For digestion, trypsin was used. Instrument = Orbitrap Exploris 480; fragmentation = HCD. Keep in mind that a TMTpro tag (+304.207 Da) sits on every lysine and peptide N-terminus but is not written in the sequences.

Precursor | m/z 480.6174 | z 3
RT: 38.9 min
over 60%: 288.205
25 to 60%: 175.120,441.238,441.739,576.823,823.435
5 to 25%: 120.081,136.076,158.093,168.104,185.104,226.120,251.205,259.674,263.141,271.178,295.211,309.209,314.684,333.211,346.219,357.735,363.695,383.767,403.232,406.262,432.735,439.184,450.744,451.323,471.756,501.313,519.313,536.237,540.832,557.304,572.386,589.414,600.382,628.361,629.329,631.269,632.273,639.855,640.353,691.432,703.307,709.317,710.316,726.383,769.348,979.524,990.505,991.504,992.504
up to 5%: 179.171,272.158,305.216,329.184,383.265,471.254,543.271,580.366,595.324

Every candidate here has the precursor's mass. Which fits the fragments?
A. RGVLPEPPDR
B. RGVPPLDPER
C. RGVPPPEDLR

Answer: C

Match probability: 99%
Fragment ions: 158.093 = y(1)-NH3; 175.120 = y(1); 259.674 = b(2)(2+); 271.178 = y(2)-NH3; 288.205 = y(2); 305.216 = tag ion; 309.209 = b(3)(2+); 357.735 = b(4)(2+); 363.695 = y(6)(2+); 403.232 = y(3); 406.262 = b(5)(2+); 439.184 = int PPED; 501.313 = b(2)-NH3; 519.313 = b(7)(2+); 536.237 = int PPPED; 576.823 = b(8)(2+); 589.414 = a(3); 600.382 = b(3)-NH3; 629.329 = y(5); 726.383 = y(6); 823.435 = y(7); 979.524 = y(9)